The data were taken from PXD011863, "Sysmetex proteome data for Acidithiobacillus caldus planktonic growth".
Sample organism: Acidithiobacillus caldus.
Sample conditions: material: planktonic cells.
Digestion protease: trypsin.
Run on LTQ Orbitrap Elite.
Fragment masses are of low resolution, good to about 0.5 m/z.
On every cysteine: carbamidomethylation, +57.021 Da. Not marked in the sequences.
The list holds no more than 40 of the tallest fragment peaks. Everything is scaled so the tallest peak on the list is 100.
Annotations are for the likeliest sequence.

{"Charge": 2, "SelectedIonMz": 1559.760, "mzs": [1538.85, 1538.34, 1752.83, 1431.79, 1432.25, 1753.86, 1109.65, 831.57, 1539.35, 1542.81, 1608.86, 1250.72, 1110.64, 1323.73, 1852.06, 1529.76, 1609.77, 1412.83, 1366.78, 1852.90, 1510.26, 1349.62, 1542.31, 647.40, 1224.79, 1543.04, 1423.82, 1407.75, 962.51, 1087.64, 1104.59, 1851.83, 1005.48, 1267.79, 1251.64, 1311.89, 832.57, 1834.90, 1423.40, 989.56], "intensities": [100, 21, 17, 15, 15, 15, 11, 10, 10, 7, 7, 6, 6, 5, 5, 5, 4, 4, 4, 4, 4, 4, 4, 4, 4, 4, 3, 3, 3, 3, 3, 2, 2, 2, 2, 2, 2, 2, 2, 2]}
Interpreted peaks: y17 at 1752.83, y27^2 at 1431.79, y17 iso1 at 1753.86, y10 at 1109.65, y8 at 831.57, y15 at 1608.86, b12-17 at 1250.72, y10 iso1 at 1110.64, y18 at 1852.06, y15 iso1 at 1609.77, y13 at 1412.83, b13 at 1366.78, y18 iso1 at 1852.90, b13-17 at 1349.62, y6 at 647.40, y11 at 1224.79, b14 at 1423.82, b27^2 at 1407.75, b11-17 at 1087.64, b11 at 1104.59, b10 at 1005.48, b12 at 1267.79, b12-17 iso1 at 1251.64, y12 at 1311.89, y8 iso1 at 832.57, y18-17 at 1834.90
Interpretation: (carb)-GGVPMIHGNVVYVGSPVTSDYDAINLDTGK - long shot